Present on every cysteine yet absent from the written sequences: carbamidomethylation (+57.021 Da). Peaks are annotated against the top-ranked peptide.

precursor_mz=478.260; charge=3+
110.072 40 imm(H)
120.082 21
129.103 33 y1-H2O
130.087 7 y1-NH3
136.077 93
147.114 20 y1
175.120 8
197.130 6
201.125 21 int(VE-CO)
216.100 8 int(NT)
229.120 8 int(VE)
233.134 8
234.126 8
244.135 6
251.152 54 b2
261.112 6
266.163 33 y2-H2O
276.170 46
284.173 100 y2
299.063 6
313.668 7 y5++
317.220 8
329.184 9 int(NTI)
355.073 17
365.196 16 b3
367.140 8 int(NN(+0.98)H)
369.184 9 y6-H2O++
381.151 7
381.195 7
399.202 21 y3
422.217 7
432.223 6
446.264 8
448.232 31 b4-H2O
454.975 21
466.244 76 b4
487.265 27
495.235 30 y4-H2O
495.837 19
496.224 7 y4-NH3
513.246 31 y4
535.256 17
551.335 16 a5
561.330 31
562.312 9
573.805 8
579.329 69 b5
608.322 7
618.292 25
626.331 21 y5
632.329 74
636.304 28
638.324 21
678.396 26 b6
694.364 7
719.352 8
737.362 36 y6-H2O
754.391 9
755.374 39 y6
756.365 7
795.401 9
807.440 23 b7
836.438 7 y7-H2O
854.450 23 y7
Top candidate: LHNTIVEINN(+0.98)HK [95%]
PTMs: deamidation on N10 | Calculated mass: 1431.7470 Da | Share of listed intensity explained: 58% | Bond coverage: 10 of 11 | Source protein: Structural maintenance of chromosomes protein 4 (SMC4, Q9NTJ3) | Protein positions: 887-898 | Taxon: Homo sapiens | Measured neutral mass: 1431.758 Da | Residues whose order the peaks leave open: L1-H2

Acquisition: Sample organism: Homo sapiens. Protein cleavage by trypsin. The peptide ions were fragmented by HCD.